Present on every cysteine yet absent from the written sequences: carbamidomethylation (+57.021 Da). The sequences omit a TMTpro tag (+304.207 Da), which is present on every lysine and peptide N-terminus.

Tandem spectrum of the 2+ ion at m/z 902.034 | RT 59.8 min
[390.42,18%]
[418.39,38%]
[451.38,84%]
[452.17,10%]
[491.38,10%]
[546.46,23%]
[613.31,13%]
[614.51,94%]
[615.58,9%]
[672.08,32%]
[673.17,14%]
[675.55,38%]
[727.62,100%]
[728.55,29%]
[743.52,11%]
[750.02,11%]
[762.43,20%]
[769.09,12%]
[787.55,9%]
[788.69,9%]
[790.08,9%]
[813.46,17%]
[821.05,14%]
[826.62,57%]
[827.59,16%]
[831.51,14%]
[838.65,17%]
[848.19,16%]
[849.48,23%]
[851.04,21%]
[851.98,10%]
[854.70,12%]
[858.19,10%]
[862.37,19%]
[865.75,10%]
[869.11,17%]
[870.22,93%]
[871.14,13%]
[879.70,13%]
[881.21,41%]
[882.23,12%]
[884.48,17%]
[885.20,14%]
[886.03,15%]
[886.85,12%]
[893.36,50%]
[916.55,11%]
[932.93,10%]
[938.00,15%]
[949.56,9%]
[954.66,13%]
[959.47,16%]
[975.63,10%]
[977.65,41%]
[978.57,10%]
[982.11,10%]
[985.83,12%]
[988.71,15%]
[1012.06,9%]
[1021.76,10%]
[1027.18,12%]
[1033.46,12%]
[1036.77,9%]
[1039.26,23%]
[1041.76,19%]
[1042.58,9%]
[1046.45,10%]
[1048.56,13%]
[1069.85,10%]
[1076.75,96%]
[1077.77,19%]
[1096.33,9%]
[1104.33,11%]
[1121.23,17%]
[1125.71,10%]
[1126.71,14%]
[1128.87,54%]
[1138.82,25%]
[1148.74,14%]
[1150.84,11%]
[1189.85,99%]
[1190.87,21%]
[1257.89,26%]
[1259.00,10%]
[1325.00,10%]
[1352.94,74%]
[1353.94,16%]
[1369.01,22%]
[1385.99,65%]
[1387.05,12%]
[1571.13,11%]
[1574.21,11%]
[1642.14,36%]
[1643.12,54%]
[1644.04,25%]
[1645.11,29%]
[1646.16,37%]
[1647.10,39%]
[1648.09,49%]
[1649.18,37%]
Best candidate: IQESSQVLYK
P(correct): 99%
Modifications: only the fixed ones
Molecular formula: C69[13C]14H137N15[15N]4O24
Calculated mass: 1802.0435 Da
Intensity explained: 49%
Bond coverage: 9 of 9
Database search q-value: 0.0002
Organism: Homo sapiens
Neutral mass: 1802.053 Da
Order not shown by the fragments: none
Matched peaks:
727.62: y3
1189.85: b8
1076.75: b7
614.51: y2
451.38: y1
1352.94: b9
1385.99: y9
826.62: y4
1128.87: y7
893.36: p-H2O 2+
977.65: b6
675.55: b3
418.39: b1
728.55: y3 isotope
1257.89: y8
546.46: b2
1190.87: b8 isotope
762.43: b4
1077.77: b7 isotope
1041.76: y6
390.42: a1
1353.94: b9 isotope
827.59: y4 isotope
831.51: b5-H2O
954.66: y5
1387.05: y9 isotope
978.57: b6 isotope
1259.00: y8 isotope
615.58: y2 isotope
1042.58: y6 isotope

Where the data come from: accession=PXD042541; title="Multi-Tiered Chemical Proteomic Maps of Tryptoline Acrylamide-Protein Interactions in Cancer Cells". Sample organism: Homo sapiens. Conditions of this sample: strain: Ramos; material: cells. Proteins were cut into peptides with trypsin. Fragmentation type: CID. Fragments were measured at unit resolution, so match them within 0.5 m/z.